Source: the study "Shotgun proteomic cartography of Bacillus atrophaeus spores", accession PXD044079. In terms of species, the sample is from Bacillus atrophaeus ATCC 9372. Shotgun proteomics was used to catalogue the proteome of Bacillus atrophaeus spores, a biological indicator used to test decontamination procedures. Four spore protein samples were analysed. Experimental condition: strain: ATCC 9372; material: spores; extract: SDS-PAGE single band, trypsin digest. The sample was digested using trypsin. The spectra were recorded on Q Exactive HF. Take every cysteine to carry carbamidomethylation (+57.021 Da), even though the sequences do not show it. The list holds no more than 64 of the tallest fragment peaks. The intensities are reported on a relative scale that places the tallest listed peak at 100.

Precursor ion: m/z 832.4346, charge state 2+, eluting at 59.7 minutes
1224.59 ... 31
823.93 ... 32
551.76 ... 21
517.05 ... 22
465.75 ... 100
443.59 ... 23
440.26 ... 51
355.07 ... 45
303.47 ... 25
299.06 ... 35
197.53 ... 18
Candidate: LAASLYDNGYRPPAR
Estimated probability: 60%
Measured neutral mass: 1662.855 Da
Fragment ions: 440.26 = y4+ | 465.75 = y8++ | 823.93 = precursor-NH3++ | 1224.59 = b11+